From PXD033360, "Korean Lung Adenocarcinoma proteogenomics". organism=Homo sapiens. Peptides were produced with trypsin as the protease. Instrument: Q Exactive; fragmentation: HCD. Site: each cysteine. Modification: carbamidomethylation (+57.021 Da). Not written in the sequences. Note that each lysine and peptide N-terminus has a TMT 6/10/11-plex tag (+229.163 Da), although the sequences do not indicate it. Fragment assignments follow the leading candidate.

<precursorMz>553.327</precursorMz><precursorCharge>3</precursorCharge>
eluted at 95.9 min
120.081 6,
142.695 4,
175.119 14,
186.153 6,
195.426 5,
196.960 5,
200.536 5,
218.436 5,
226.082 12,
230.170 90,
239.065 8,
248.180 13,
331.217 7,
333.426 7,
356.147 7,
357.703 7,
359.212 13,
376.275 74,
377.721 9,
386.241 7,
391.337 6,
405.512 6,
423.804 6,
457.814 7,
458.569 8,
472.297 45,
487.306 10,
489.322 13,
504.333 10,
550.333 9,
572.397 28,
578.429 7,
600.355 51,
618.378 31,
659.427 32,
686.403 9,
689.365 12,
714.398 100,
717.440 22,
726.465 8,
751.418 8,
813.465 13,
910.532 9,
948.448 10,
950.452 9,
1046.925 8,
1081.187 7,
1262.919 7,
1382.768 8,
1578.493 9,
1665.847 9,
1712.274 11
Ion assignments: 376.275 -> y1 +K | 504.333 -> y2 +Q | 618.378 -> y3 +N | 717.440 -> y4 +V | 359.212 -> b1 +E | 472.297 -> b2 +L | 600.355 -> b3 +Q | 714.398 -> b4 +N | 813.465 -> b5 +V | 487.306 -> y2-NH3 | 331.217 -> a1 | 686.403 -> a4 | 230.170 -> whole tag
Proposed peptides:
#1 ELQNVQVNQK: 0.99
Modifications: only the fixed ones
Molecular formula: C66[13C]8H126N18[15N]2O22
Monoisotopic mass: 1656.9565 Da
Explained intensity: 57%
Protein match: Inositol-trisphosphate 3-kinase B (ITPKB, P27987)
Species: Homo sapiens